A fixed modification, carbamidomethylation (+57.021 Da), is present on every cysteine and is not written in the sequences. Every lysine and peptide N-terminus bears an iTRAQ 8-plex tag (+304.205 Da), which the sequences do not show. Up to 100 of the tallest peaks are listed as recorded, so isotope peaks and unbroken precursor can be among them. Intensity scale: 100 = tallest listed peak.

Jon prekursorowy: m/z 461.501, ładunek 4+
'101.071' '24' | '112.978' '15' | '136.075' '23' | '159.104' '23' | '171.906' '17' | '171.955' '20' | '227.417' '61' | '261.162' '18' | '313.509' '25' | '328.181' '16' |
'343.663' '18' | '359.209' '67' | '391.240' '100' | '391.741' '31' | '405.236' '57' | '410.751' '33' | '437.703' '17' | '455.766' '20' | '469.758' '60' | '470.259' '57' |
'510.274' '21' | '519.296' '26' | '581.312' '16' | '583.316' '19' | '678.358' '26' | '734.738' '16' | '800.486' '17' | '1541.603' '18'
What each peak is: 510.27 [y(4)]; 581.31 [y(5)]; 678.36 [y(6)]; 405.24 [b(4)^2+]; 469.76 [b(5)^2+]; 313.51 [b(5)^3+]; 519.30 [b(6)^2+]; 583.32 [b(7)^2+]; 101.07 [immonium Q]; 136.08 [immonium Y]; 470.26 [b(5)^2+ 13C]
Candidates:
- RNPHEVQPAYATR (prob. 0.99)
Monoisotopic mass: 1841.9803 Da; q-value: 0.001; Measured neutral mass: 1841.975 Da

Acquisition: Derived from Capra hircus. Conditions of this sample: strain: Anhui white goat; material: ovary; itraq mix: prepubertal and pubertal ovaries. Digestion: trypsin. These spectra were measured on Q Exactive HF.